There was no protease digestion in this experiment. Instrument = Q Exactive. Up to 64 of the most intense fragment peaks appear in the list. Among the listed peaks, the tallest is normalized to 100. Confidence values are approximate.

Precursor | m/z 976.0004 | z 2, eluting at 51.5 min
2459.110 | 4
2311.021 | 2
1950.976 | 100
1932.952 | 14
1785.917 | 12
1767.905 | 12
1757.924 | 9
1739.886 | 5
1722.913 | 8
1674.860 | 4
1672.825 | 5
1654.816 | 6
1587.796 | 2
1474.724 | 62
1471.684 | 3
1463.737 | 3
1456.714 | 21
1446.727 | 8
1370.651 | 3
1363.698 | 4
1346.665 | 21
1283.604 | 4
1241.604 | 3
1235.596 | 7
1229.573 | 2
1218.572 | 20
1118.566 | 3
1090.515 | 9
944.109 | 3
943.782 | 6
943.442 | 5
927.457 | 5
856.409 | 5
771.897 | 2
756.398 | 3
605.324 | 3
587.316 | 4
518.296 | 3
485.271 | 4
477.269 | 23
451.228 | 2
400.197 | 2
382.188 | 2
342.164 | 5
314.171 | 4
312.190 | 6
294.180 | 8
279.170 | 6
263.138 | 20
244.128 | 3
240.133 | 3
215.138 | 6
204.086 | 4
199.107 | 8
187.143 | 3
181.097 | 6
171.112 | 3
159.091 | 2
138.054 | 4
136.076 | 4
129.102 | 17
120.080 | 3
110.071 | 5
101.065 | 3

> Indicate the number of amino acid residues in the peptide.
A total of 16 residues.

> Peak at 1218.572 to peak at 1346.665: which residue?
With a residue mass of 128.095, lysine (K) matches the gap of 128.093.

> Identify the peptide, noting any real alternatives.
(+42.01)-ADIQTERAYQKQPTIF [confident]

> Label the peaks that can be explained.
1950.976 precursor | 1474.724 b12 | 477.269 y4 | 1346.665 b11 | 1456.714 b12-H2O | 1218.572 b10 | 1785.917 b15 | 1767.905 b15-H2O | 1757.924 a15 | 1090.515 b9 | 294.180 int. PTI-H2O | 199.107 int. PT | 1446.727 a12 | 1722.913 y14 | 181.097 int. PT-H2O | 1654.816 b14-H2O | 279.170 y2 | 215.138 int. TI | 312.190 int. PTI | 927.457 b8 | 856.409 b7 | 342.164 b3 | 1672.825 b14 | 314.171 a3 | 587.316 y5-H2O | 1363.698 y11-NH3 | 136.076 imm. Y | 605.324 y5 | 120.080 imm. F | 171.112 int. PT-CO | 187.143 int. TI-CO

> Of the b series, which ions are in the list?
b3, b7, b8, b9, b10, b11, b12, b14 and b15.

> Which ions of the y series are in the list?
y2, y4, y5 and y14.